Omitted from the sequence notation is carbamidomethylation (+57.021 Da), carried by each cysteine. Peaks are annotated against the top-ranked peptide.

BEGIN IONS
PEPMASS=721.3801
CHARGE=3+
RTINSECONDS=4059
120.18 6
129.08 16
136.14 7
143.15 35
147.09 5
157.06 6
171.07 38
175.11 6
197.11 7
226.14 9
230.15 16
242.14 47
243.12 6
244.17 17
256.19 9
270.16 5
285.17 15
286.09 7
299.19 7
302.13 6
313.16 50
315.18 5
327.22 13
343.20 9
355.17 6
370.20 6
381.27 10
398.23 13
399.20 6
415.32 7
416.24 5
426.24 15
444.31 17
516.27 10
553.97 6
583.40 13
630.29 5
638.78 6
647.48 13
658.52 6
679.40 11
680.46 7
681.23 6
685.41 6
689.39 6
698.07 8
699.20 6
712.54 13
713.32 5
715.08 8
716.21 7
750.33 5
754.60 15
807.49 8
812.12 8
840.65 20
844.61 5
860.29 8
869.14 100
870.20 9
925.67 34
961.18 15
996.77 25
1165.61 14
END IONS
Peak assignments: 120.18 is Imm-F, 129.08 is y1-H2O, 136.14 is Imm-Y, 143.15 is a2, 147.09 is y1, 171.07 is b2, 226.14 is y2-H2O, 242.14 is b3, 244.17 is y2, 285.17 is a4, 313.16 is b4, 398.23 is y4-NH3 or a5, 415.32 is y4, 426.24 is b5, 516.27 is y5, 583.40 is y11++, 647.48 is y12++, 679.40 is y6, 750.33 is y7, 754.60 is y14++, 812.12 is y15++, 840.65 is y16++, 869.14 is y17++, 925.67 is y18++, 961.18 is y19++, 996.77 is y20++, 1165.61 is y11
Proposed peptides: {"AVAAIGGDLTKPFGNAYTGNPK": "99%"}
PTMs: none | Chemical formula: C97H152N26O30 | Monoisotopic mass: 2161.1168 Da | Matched intensity: 67% | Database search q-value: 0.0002 | Observed mass: 2161.118 Da | Residues whose order the peaks leave open: A1-V2, L9-T10, P12-N15, G19-N20

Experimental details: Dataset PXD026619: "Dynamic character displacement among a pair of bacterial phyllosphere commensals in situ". The study covers Rhizobium sp. Leaf68 and Sphingomonas sp. Leaf257. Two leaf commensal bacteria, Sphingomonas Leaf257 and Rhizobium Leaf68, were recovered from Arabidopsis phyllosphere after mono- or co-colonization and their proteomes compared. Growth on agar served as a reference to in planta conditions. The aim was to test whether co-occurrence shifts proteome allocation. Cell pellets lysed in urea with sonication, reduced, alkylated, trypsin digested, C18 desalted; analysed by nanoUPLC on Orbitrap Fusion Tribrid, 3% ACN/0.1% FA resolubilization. Proteins were subjected to digestion with trypsin. Spectra from Orbitrap Fusion, fragmentation method HCD. Fragment masses are of low resolution, good to about 0.5 m/z.